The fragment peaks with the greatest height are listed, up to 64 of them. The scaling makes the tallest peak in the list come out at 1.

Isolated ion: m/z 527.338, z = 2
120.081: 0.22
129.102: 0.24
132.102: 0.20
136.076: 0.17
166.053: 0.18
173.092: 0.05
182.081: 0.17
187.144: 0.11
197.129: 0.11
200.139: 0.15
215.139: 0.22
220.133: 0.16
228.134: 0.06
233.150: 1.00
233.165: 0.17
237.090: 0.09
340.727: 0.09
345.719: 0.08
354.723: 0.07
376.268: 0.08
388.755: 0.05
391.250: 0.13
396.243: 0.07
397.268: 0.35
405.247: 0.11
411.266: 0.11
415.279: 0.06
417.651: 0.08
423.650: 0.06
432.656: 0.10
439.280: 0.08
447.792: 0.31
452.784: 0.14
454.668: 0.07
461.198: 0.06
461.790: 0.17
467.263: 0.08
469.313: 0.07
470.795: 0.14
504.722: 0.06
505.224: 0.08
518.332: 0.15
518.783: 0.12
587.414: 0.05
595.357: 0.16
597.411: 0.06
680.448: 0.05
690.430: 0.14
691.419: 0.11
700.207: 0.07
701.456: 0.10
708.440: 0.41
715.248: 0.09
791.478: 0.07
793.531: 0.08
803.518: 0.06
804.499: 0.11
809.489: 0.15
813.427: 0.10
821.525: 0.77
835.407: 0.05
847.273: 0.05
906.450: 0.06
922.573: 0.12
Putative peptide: (pyro)-QLKNKLITL (confidence 99%)
Cleavages seen: 7 of 8
From protein: E3 ubiquitin-protein ligase TRIM37 (TRIM37, O94972)
Position in protein: 196-204
Species: Homo sapiens
Order not shown by the fragments: Q1-L2
Fragment matches:
y1: 132.102
a2: 197.129
y2-H2O: 215.139
y2: 233.150
b6-H2O++: 345.719
b6++: 354.723
b7++: 411.266
y7++: 415.279
b8-H2O++: 452.784
b8++: 461.790
b4: 467.263
int. NKLI: 469.313
precursor-H2O++: 518.332
y5: 587.414
b5: 595.357
a6: 680.448
b6-H2O: 690.430
b6-NH3: 691.419
y6: 701.456
b6: 708.440
a7: 793.531
b7-H2O: 803.518
b7-NH3: 804.499
b7: 821.525
b8: 922.573

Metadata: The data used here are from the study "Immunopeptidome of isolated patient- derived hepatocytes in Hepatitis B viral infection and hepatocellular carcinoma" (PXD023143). The sample was prepared from Homo sapiens. The sample: extract: HLA-I bound peptides (immunoprecipitation). Enzyme: none (no digestion step). Instrument used: Orbitrap Fusion Lumos. Fragmentation used: HCD.